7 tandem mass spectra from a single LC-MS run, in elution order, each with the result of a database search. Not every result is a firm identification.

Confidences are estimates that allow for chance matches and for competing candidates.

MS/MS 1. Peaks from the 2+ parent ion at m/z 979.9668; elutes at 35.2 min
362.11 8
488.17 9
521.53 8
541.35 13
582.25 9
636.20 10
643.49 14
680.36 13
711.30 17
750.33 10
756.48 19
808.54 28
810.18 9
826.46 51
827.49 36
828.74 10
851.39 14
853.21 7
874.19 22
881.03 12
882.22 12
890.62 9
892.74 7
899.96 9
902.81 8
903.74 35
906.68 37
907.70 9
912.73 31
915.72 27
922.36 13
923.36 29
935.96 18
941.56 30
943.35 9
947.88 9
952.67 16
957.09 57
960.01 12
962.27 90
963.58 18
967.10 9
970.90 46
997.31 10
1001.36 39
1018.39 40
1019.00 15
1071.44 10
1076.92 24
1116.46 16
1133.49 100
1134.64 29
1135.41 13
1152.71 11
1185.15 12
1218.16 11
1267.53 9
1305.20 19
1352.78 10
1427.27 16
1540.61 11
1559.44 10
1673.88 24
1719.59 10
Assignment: ERPVATGN[Deamidated]DEQSWAQNR (secure)
Modifications: deamidation on N8; Elemental formula: C80H123N27O31; Calculated mass: 1957.8878 Da; Stretches of unproven order: P3-G7, E10-S12, A14-N16
Assigned peaks:
362.11 8 ?
488.17 9 y4
521.53 8 ?
541.35 13 ?
582.25 9 ?
636.20 10 b6-H2O
643.49 14 b12++
680.36 13 ?
711.30 17 b7
750.33 10 ?
756.48 19 ?
808.54 28 b8-H2O
810.18 9 ?
826.46 51 b8
827.49 36 ?
828.74 10 ?
851.39 14 ?
853.21 7 ?
874.19 22 ?
881.03 12 ?
882.22 12 ?
890.62 9 ?
892.74 7 b16++
899.96 9 ?
902.81 8 ?
903.74 35 ?
906.68 37 y16-H2O++
907.70 9 ?
912.73 31 ?
915.72 27 y16++
922.36 13 ?
923.36 29 b9-H2O
935.96 18 ?
941.56 30 b9
943.35 9 ?
947.88 9 ?
952.67 16 ?
957.09 57 ?
960.01 12 ?
962.27 90 ?
963.58 18 ?
967.10 9 ?
970.90 46 prec-H2O++
997.31 10 ?
1001.36 39 ?
1018.39 40 y8
1019.00 15 ?
1071.44 10 ?
1076.92 24 ?
1116.46 16 y9-NH3
1133.49 100 y9
1134.64 29 y9 isotope
1135.41 13 ?
1152.71 11 ?
1185.15 12 ?
1218.16 11 ?
1267.53 9 b12-H2O
1305.20 19 ?
1352.78 10 ?
1427.27 16 ?
1540.61 11 ?
1559.44 10 ?
1673.88 24 y15
1719.59 10 ?

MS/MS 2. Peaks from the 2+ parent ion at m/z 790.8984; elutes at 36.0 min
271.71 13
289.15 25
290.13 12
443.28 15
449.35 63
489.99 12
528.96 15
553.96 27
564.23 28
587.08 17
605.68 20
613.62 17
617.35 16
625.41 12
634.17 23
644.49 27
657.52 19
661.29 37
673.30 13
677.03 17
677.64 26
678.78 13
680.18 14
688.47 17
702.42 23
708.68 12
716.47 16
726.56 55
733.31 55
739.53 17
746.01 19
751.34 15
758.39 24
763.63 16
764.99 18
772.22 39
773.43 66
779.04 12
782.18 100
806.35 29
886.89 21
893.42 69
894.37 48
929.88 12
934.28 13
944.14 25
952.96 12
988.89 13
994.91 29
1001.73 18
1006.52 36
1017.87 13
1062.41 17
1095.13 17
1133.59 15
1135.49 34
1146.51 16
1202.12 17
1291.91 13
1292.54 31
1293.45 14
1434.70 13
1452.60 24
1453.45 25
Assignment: KC[Carbamidomethyl]GVELSEIDSSGAK with an M+1 precursor (secure)
Modifications: carbamidomethylation on C2; Elemental formula: C64H110N18O26S; Calculated mass: 1578.7559 Da; Stretches of unproven order: G3-V4, E8-I9, S11-K15
Assigned peaks:
271.71 13 ?
289.15 25 b2
290.13 12 ?
443.28 15 ?
449.35 63 y5
489.99 12 ?
528.96 15 ?
553.96 27 ?
564.23 28 y6
587.08 17 ?
605.68 20 ?
613.62 17 ?
617.35 16 ?
625.41 12 ?
634.17 23 ?
644.49 27 ?
657.52 19 ?
661.29 37 ?
673.30 13 ?
677.03 17 ?
677.64 26 ?
678.78 13 ?
680.18 14 ?
688.47 17 ?
702.42 23 ?
708.68 12 ?
716.47 16 ?
726.56 55 y14++
733.31 55 ?
739.53 17 ?
746.01 19 ?
751.34 15 ?
758.39 24 ?
763.63 16 ?
764.99 18 ?
772.22 39 ?
773.43 66 ?
779.04 12 ?
782.18 100 ?
806.35 29 y8
886.89 21 ?
893.42 69 y9
894.37 48 y9 isotope
929.88 12 ?
934.28 13 ?
944.14 25 ?
952.96 12 ?
988.89 13 ?
994.91 29 ?
1001.73 18 ?
1006.52 36 y10
1017.87 13 ?
1062.41 17 ?
1095.13 17 ?
1133.59 15 ?
1135.49 34 y11
1146.51 16 ?
1202.12 17 ?
1291.91 13 ?
1292.54 31 ?
1293.45 14 ?
1434.70 13 ?
1452.60 24 ?
1453.45 25 ?

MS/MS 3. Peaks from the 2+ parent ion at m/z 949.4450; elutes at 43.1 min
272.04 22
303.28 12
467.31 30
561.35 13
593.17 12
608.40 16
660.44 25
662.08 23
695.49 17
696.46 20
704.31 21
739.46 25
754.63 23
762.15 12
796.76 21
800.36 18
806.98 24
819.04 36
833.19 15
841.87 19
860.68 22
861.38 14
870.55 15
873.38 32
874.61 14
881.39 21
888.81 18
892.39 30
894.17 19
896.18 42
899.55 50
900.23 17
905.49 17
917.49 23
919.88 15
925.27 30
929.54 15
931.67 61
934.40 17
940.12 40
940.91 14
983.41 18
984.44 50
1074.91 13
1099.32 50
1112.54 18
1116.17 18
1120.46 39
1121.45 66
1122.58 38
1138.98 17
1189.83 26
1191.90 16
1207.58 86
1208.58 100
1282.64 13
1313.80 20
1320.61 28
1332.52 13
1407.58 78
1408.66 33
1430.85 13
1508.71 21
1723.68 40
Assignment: FNEVSLSHC[Carbamidomethyl]QEVYER with an M+1 precursor (secure)
Modifications: carbamidomethylation on C9; Elemental formula: C81H121N23O28S; Calculated mass: 1895.8472 Da; Stretches of unproven order: F1-V4, C9-V12, Y13-R15
Assigned peaks:
272.04 22 ?
303.28 12 ?
467.31 30 y3
561.35 13 ?
593.17 12 ?
608.40 16 ?
660.44 25 ?
662.08 23 ?
695.49 17 y5 or y11-H2O++
696.46 20 ?
704.31 21 y11++
739.46 25 ?
754.63 23 ?
762.15 12 ?
796.76 21 ?
800.36 18 ?
806.98 24 ?
819.04 36 ?
833.19 15 ?
841.87 19 ?
860.68 22 ?
861.38 14 ?
870.55 15 ?
873.38 32 ?
874.61 14 ?
881.39 21 ?
888.81 18 ?
892.39 30 ?
894.17 19 ?
896.18 42 ?
899.55 50 ?
900.23 17 ?
905.49 17 ?
917.49 23 ?
919.88 15 ?
925.27 30 ?
929.54 15 ?
931.67 61 ?
934.40 17 ?
940.12 40 prec-H2O++
940.91 14 ?
983.41 18 y7
984.44 50 ?
1074.91 13 ?
1099.32 50 ?
1112.54 18 ?
1116.17 18 ?
1120.46 39 y8
1121.45 66 ?
1122.58 38 ?
1138.98 17 ?
1189.83 26 ?
1191.90 16 ?
1207.58 86 y9
1208.58 100 ?
1282.64 13 ?
1313.80 20 ?
1320.61 28 y10
1332.52 13 ?
1407.58 78 y11
1408.66 33 y11 isotope
1430.85 13 ?
1508.71 21 ?
1723.68 40 ?

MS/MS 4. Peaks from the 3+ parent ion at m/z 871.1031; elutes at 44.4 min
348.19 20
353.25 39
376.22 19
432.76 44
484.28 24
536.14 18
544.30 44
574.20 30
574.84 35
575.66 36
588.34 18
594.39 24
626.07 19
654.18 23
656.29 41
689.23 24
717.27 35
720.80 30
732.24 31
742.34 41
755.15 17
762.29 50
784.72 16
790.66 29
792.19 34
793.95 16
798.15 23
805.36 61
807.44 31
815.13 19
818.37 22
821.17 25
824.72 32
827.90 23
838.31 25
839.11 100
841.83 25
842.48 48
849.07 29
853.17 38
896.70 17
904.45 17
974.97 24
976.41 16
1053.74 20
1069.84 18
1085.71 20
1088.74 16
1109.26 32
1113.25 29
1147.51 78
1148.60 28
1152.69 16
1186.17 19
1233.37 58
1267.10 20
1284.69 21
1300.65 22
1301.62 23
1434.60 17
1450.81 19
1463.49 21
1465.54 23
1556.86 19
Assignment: ELQQQGYKLPDYPEEAKTDTEK with an M+1 precursor (uncertain)
Assigned peaks:
348.19 20 ?
353.25 39 b3-H2O
376.22 19 ?
432.76 44 ?
484.28 24 ?
536.14 18 ?
544.30 44 ?
574.20 30 y10++
574.84 35 ?
575.66 36 ?
588.34 18 ?
594.39 24 ?
626.07 19 ?
654.18 23 ?
656.29 41 ?
689.23 24 ?
717.27 35 ?
720.80 30 ?
732.24 31 b12++
742.34 41 ?
755.15 17 ?
762.29 50 y13++
784.72 16 ?
790.66 29 ?
792.19 34 y7
793.95 16 ?
798.15 23 ?
805.36 61 ?
807.44 31 ?
815.13 19 ?
818.37 22 y14++
821.17 25 ?
824.72 32 ?
827.90 23 y21+++
838.31 25 ?
839.11 100 ?
841.83 25 ?
842.48 48 ?
849.07 29 ?
853.17 38 ?
896.70 17 ?
904.45 17 y8-NH3
974.97 24 ?
976.41 16 ?
1053.74 20 ?
1069.84 18 ?
1085.71 20 ?
1088.74 16 b9
1109.26 32 ?
1113.25 29 ?
1147.51 78 y10
1148.60 28 y10 isotope
1152.69 16 ?
1186.17 19 ?
1233.37 58 ?
1267.10 20 ?
1284.69 21 ?
1300.65 22 b11
1301.62 23 ?
1434.60 17 ?
1450.81 19 ?
1463.49 21 ?
1465.54 23 ?
1556.86 19 ?

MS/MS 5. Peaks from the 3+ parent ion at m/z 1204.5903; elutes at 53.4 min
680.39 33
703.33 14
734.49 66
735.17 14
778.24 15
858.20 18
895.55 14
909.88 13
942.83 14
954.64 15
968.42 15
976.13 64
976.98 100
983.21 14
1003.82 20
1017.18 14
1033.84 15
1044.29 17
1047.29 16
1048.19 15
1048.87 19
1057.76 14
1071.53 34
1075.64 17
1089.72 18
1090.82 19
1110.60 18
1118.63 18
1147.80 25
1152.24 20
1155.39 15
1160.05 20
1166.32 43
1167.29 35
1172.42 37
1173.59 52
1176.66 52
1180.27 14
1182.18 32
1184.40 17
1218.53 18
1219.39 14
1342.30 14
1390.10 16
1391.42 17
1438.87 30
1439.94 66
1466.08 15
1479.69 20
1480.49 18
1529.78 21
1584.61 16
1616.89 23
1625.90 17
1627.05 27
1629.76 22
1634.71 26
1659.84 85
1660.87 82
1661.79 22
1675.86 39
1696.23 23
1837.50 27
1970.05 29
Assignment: DVLVNEYGVEGNRVDSVGYGESRPVADNATESGR with an M+1 precursor (uncertain)
Assigned peaks:
680.39 33 y13++
703.33 14 ?
734.49 66 y7
735.17 14 ?
778.24 15 ?
858.20 18 ?
895.55 14 ?
909.88 13 ?
942.83 14 ?
954.64 15 ?
968.42 15 ?
976.13 64 y19++
976.98 100 ?
983.21 14 ?
1003.82 20 ?
1017.18 14 ?
1033.84 15 b19++ or y20++
1044.29 17 ?
1047.29 16 ?
1048.19 15 ?
1048.87 19 ?
1057.76 14 ?
1071.53 34 ?
1075.64 17 ?
1089.72 18 ?
1090.82 19 ?
1110.60 18 ?
1118.63 18 b10
1147.80 25 ?
1152.24 20 ?
1155.39 15 ?
1160.05 20 ?
1166.32 43 y33+++
1167.29 35 ?
1172.42 37 ?
1173.59 52 ?
1176.66 52 ?
1180.27 14 ?
1182.18 32 ?
1184.40 17 ?
1218.53 18 y23++
1219.39 14 ?
1342.30 14 ?
1390.10 16 y27++
1391.42 17 ?
1438.87 30 ?
1439.94 66 ?
1466.08 15 ?
1479.69 20 ?
1480.49 18 ?
1529.78 21 ?
1584.61 16 ?
1616.89 23 ?
1625.90 17 ?
1627.05 27 ?
1629.76 22 ?
1634.71 26 ?
1659.84 85 b15
1660.87 82 b15 isotope
1661.79 22 ?
1675.86 39 ?
1696.23 23 ?
1837.50 27 ?
1970.05 29 ?

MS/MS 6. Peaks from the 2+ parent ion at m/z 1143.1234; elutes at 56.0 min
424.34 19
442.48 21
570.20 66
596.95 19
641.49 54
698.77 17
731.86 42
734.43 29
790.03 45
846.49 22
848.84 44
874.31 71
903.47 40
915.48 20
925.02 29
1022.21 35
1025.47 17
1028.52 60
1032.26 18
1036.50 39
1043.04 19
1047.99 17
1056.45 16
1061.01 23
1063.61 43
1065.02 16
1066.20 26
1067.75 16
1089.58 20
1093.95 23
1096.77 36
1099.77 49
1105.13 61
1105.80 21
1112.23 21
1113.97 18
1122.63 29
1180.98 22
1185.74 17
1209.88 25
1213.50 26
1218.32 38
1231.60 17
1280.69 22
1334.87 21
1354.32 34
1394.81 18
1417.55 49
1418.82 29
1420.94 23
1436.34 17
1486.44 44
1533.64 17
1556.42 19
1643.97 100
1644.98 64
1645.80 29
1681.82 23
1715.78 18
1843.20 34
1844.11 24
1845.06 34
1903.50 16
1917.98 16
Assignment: SLQLAQPQSQQATGLYQPVAR with an M+1 precursor (secure)
Modifications: none; Elemental formula: C99H162N30O32; Calculated mass: 2283.1971 Da; Stretches of unproven order: S1-L2, Q3-L4, A5-Q6, P7-Q8, S9-Q11, L15-Y16, Q17-R21
Assigned peaks:
424.34 19 b4-H2O or y4-H2O
442.48 21 y4 or b4
570.20 66 y5
596.95 19 ?
641.49 54 b6
698.77 17 ?
731.86 42 ?
734.43 29 ?
790.03 45 ?
846.49 22 y7
848.84 44 ?
874.31 71 ?
903.47 40 y8
915.48 20 ?
925.02 29 ?
1022.21 35 ?
1025.47 17 ?
1028.52 60 ?
1032.26 18 ?
1036.50 39 ?
1043.04 19 y19++
1047.99 17 ?
1056.45 16 ?
1061.01 23 ?
1063.61 43 b10-H2O
1065.02 16 ?
1066.20 26 ?
1067.75 16 ?
1089.58 20 ?
1093.95 23 ?
1096.77 36 ?
1099.77 49 ?
1105.13 61 ?
1105.80 21 ?
1112.23 21 ?
1113.97 18 ?
1122.63 29 ?
1180.98 22 ?
1185.74 17 y11-H2O
1209.88 25 b11
1213.50 26 ?
1218.32 38 ?
1231.60 17 ?
1280.69 22 b12
1334.87 21 ?
1354.32 34 ?
1394.81 18 ?
1417.55 49 ?
1418.82 29 y13
1420.94 23 b14-H2O
1436.34 17 ?
1486.44 44 ?
1533.64 17 ?
1556.42 19 ?
1643.97 100 y15
1644.98 64 y15 isotope
1645.80 29 ?
1681.82 23 ?
1715.78 18 ?
1843.20 34 y17
1844.11 24 y17 isotope
1845.06 34 ?
1903.50 16 ?
1917.98 16 ?

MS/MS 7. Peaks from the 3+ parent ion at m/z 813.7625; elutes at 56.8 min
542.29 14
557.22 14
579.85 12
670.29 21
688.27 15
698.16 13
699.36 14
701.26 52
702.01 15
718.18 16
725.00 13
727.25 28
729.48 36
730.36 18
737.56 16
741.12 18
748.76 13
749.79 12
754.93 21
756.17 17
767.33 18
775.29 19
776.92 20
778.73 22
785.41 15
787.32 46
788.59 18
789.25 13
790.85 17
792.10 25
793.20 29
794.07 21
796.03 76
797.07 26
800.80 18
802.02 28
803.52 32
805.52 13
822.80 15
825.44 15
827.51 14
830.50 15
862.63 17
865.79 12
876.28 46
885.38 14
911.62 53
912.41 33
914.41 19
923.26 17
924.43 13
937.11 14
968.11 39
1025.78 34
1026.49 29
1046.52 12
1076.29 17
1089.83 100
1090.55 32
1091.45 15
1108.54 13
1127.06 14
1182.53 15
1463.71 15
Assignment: LM[Oxidation]GADIALENPREVGGEPVADIR with an M+1 precursor (probable)
Modifications: oxidation on M2; Elemental formula: C103H172N30O36S; Calculated mass: 2437.2271 Da; Stretches of unproven order: L1-M2, G3-A4, L8-N10, P11-G15, G16-D21, I22-R23
Assigned peaks:
542.29 14 ?
557.22 14 ?
579.85 12 ?
670.29 21 y6 or b7-H2O
688.27 15 b7
698.16 13 y13++
699.36 14 ?
701.26 52 ?
702.01 15 ?
718.18 16 ?
725.00 13 ?
727.25 28 ?
729.48 36 ?
730.36 18 ?
737.56 16 ?
741.12 18 ?
748.76 13 ?
749.79 12 ?
754.93 21 ?
756.17 17 ?
767.33 18 ?
775.29 19 ?
776.92 20 ?
778.73 22 ?
785.41 15 ?
787.32 46 ?
788.59 18 ?
789.25 13 ?
790.85 17 ?
792.10 25 b15++
793.20 29 ?
794.07 21 ?
796.03 76 ?
797.07 26 ?
800.80 18 ?
802.02 28 ?
803.52 32 ?
805.52 13 ?
822.80 15 ?
825.44 15 ?
827.51 14 ?
830.50 15 ?
862.63 17 ?
865.79 12 ?
876.28 46 y16++
885.38 14 ?
911.62 53 y17++
912.41 33 ?
914.41 19 ?
923.26 17 ?
924.43 13 ?
937.11 14 ?
968.11 39 y18++
1025.78 34 y19++
1026.49 29 b10-H2O
1046.52 12 ?
1076.29 17 b21++
1089.83 100 y21++
1090.55 32 ?
1091.45 15 ?
1108.54 13 ?
1127.06 14 ?
1182.53 15 ?
1463.71 15 ?

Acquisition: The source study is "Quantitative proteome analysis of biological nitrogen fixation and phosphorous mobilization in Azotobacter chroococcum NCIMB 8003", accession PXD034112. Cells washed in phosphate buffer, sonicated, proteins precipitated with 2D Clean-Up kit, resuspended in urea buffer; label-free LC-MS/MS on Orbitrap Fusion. Sample conditions: organism: Azotobacter chroococcum; strain: NCIMB 8003; material: cells. The proteins were cleaved with trypsin. For these measurements the instrument was Orbitrap Fusion and fragmentation was done by CID. Fragment masses are of low resolution, good to about 0.5 m/z.